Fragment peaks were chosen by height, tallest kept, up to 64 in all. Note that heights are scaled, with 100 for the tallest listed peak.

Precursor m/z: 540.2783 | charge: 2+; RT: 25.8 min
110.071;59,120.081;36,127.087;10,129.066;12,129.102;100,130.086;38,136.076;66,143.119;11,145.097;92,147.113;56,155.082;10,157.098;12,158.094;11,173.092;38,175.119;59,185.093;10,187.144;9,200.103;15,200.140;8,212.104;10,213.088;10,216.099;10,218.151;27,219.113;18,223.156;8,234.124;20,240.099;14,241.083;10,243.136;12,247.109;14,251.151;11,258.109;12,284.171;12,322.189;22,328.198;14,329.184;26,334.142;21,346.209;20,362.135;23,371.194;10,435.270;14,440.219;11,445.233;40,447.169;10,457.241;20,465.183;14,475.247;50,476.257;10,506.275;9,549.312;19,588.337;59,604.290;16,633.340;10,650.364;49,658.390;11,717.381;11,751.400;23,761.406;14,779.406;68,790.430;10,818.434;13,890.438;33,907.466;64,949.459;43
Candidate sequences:
* TAQETNLFR [99%]
PTMs: none | Molecular formula: C46H74N14O16 | Theoretical neutral mass: 1078.5407 Da | Precursor mass error: +1.2 ppm | Cleavages seen: 7 of 8 | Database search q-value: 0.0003 | Observed mass: 1078.542 Da | Order taken from the database: T1-A2
Fragment annotation:
110.071;59 <?>,120.081;36 <immonium F>,127.087;10 <?>,129.066;12 <?>,129.102;100 <?>,130.086;38 <?>,136.076;66 <?>,143.119;11 <?>,145.097;92 <a2>,147.113;56 <?>,155.082;10 <b2-H2O>,157.098;12 <?>,158.094;11 <y1-NH3>,173.092;38 <b2>,175.119;59 <y1>,185.093;10 <?>,187.144;9 <?>,200.103;15 <?>,200.140;8 <?>,212.104;10 <?>,213.088;10 <?>,216.099;10 <?>,218.151;27 <?>,219.113;18 <?>,223.156;8 <?>,234.124;20 <?>,240.099;14 <?>,241.083;10 <?>,243.136;12 <?>,247.109;14 <?>,251.151;11 <?>,258.109;12 <?>,284.171;12 <?>,322.189;22 <y2>,328.198;14 <?>,329.184;26 <internal-TNL>,334.142;21 <?>,346.209;20 <?>,362.135;23 <?>,371.194;10 <?>,435.270;14 <y3>,440.219;11 <?>,445.233;40 <y7-H2O^2>,447.169;10 <?>,457.241;20 <?>,465.183;14 <?>,475.247;50 <?>,476.257;10 <?>,506.275;9 <?>,549.312;19 <y4>,588.337;59 <?>,604.290;16 <?>,633.340;10 <y5-NH3>,650.364;49 <y5>,658.390;11 <?>,717.381;11 <?>,751.400;23 <?>,761.406;14 <?>,779.406;68 <y6>,790.430;10 <?>,818.434;13 <?>,890.438;33 <y7-NH3>,907.466;64 <y7>,949.459;43 <?>

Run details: Digestion was done with trypsin. Method used for fragmentation: HCD.